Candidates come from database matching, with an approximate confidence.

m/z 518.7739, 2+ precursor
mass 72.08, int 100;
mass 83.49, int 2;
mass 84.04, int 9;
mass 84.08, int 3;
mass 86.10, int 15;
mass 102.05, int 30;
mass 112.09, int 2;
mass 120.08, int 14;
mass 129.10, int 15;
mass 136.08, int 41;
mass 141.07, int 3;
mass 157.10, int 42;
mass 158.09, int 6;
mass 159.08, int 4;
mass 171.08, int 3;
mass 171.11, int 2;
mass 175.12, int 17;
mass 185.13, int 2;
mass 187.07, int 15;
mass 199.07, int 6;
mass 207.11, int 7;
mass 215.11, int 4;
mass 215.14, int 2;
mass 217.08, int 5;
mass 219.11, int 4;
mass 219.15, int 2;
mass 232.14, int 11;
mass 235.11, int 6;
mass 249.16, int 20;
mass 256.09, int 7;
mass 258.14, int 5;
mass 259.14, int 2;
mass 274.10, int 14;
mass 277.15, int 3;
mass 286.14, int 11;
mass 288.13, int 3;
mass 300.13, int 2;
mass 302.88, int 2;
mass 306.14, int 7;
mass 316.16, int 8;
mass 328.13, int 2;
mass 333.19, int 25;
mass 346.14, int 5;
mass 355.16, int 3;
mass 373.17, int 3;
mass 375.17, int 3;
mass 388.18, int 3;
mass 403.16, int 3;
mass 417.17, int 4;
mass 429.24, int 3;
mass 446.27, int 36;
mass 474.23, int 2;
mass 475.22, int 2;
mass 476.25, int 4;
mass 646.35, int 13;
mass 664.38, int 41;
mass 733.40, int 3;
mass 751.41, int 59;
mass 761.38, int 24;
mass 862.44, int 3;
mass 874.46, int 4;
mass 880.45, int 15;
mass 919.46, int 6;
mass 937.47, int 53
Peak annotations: 175.12 is y1+ +R, 232.14 is y2+ +G, 333.19 is y3+ +T, 446.27 is y4+ +L, 664.38 is y6+ +FA, 751.41 is y7+ +S, 880.45 is y8+ +E, 937.47 is y9+ +G, 157.10 is b2+ +VG, 286.14 is b3+ +E, 158.09 is y1-NH3+, 215.11 is y2-NH3+, 316.16 is y3-NH3+, 429.24 is y4-NH3+, 733.40 is y7-H2O+, 919.46 is y9-H2O+, 355.16 is b4-H2O+, 129.10 is a2+, 258.14 is a3+, 141.07 is int TG-H2O, 159.08 is int TG, 185.13 is int AL, 187.07 is int GE, 199.07 is int ES-H2O, 207.11 is int SF-CO, 215.14 is int LT, 217.08 is int ES, 219.11 is int FA, 235.11 is int SF, 256.09 is int GES-H2O, 274.10 is int GES, 288.13 is int SFA-H2O, 306.14 is int SFA, 72.08 is imm V, 84.04 is imm E-H2O, 86.10 is imm L/I, 102.05 is imm E, 112.09 is imm R-NH3, 120.08 is imm F
Top hit: VGESFALTGR
P(correct): 0.99
Monoisotopic mass: 1035.5349 Da
Precursor error: -1.6 ppm
Matched intensity: 80%
Bond coverage: 8 of 9
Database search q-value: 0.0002
Source protein: Titin (Ttn, A2ASS6)
Location: 18621-18630
Taxon: Mus musculus
Neutral mass: 1035.533 Da

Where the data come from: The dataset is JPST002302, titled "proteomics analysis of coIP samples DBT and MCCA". Source organism: Mus musculus. Conditions of this sample: genotype: wild type; treatment: anti-MCCA antibody pull-down. Peptides were produced with trypsin as the protease. Instrument = Q Exactive; fragmentation = HCD.